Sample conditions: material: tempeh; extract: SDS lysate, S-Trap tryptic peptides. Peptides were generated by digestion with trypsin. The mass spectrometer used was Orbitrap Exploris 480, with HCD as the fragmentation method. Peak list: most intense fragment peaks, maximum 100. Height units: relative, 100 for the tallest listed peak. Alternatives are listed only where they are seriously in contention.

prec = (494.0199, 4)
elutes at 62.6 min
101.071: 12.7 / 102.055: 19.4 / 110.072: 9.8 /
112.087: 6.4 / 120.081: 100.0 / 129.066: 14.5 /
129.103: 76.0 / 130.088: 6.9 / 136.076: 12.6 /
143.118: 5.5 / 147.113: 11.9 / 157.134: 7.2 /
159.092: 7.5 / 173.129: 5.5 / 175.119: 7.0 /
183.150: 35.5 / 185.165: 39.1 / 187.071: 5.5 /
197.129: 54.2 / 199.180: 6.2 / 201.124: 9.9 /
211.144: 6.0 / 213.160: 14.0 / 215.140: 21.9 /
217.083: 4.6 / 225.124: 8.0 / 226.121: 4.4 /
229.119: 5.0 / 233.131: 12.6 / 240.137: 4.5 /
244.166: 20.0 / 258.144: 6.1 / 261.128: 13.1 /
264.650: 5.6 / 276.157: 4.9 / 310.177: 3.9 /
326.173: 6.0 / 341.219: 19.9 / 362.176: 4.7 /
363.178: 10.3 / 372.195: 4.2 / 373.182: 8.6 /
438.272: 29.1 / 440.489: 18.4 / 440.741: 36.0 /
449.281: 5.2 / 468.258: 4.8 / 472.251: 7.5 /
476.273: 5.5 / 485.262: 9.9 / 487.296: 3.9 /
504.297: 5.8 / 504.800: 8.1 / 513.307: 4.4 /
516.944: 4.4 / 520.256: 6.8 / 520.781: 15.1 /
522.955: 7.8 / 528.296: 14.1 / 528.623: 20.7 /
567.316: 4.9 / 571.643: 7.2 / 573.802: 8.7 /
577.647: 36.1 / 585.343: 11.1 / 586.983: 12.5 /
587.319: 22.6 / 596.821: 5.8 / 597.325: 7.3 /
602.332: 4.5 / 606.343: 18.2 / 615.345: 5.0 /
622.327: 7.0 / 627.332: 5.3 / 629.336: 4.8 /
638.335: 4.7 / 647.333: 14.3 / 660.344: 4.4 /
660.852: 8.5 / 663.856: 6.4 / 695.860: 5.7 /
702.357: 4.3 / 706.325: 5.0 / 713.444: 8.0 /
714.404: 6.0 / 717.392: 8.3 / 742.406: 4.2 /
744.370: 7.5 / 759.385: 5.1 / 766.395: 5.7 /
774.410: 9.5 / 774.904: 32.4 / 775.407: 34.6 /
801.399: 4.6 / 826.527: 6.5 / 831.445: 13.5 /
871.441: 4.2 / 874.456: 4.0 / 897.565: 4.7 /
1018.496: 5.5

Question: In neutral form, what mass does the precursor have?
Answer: 1972.050 Da, i.e. (m/z − 1.00728) × 4.

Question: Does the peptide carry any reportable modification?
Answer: No, none.

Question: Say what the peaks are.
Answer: 147.113 = y1 +K, 244.166 = y2 +P, 341.219 = y3 +P, 438.272 = y4 +P, 585.343 = y5 +F, 713.444 = y6 +K, 826.527 = y7 +L, 897.565 = y8 +A, 449.281 = y8++, 513.307 = y9++ +Q, 606.343 = y11++ +GE, 663.856 = y12++ +D, 528.623 = y14+++ +RT, 577.647 = y15+++ +F, 615.345 = y16+++ +I, 129.103 = y1-H2O, 130.088 = y1-NH3, 504.800 = y9-NH3++, 225.124 = b2-H2O, 372.195 = b3-H2O, 528.296 = b4-H2O, 264.650 = b4-H2O++, 629.336 = b5-H2O, 744.370 = b6-H2O, 373.182 = b6-NH3++, 801.399 = b7-H2O, 759.385 = b13-H2O++, 102.055 = a1, 215.140 = a2, 520.256 = FRTD internal, 101.071 = immonium Q, 112.087 = immonium R-NH3, 120.081 = immonium F

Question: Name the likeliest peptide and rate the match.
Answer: EIFRTDGEQALKFPPPK (prob. 99%)

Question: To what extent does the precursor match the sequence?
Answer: The calculated m/z comes out at 494.0177, for an error of +4.4 ppm.

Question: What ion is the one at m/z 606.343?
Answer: The peak at m/z 606.343 belongs to y11++, i.e. the last 11 residues (GEQALKFPPPK), charge 2+.

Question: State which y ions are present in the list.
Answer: y1, y2, y3, y4, y5, y6, y7, y8, y9, y11, y12, y14, y15 and y16.